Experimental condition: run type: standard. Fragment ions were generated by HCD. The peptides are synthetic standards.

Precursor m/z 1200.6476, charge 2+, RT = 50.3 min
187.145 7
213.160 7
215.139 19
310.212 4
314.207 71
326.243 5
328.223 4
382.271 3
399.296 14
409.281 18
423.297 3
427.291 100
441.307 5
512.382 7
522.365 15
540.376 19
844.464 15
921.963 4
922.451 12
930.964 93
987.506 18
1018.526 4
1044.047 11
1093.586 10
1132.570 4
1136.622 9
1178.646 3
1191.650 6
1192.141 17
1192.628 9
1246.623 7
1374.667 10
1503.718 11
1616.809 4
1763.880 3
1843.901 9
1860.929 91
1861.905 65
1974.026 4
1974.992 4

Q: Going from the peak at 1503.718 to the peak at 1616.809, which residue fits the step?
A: Here the gap is 113.091, a match for leucine or isoleucine (L/I) with its residue mass of 113.084.

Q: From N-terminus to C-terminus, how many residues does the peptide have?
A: 21 residues in total.

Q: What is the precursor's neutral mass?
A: 2399.281 Da = 2 × (m/z − 1.00728).

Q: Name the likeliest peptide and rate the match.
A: TIVLIPFLEQNNSSPNTRTQK, probability 0.99

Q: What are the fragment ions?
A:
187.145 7 a2
213.160 7 int. IV
215.139 19 b2
310.212 4 none
314.207 71 b3
326.243 5 int. IVL
328.223 4 none
382.271 3 none
399.296 14 a4
409.281 18 b4-H2O
423.297 3 int. VLIP
427.291 100 b4
441.307 5 none
512.382 7 a5
522.365 15 b5-H2O
540.376 19 b5
844.464 15 y7
921.963 4 y16-H2O(2+)
922.451 12 y16-NH3(2+)
930.964 93 y16(2+)
987.506 18 y17(2+)
1018.526 4 y9
1044.047 11 y18(2+)
1093.586 10 y19(2+)
1132.570 4 y10
1136.622 9 none
1178.646 3 none
1191.650 6 prec-H2O(2+)
1192.141 17 prec-NH3(2+)
1192.628 9 none
1246.623 7 y11
1374.667 10 y12
1503.718 11 y13
1616.809 4 y14
1763.880 3 y15
1843.901 9 y16-NH3
1860.929 91 y16
1861.905 65 none
1974.026 4 y17
1974.992 4 none

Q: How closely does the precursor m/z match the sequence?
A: The calculated m/z is 1200.6477, so the error is -0.1 ppm.

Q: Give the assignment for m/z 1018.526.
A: Peak at m/z 1018.526, assigned y9: the last 9 residues (SSPNTRTQK), charge 1+.

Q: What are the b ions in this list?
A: b2, b3, b4 and b5.

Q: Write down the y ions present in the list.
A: y7, y9, y10, y11, y12, y13, y14, y15, y16, y17, y18 and y19.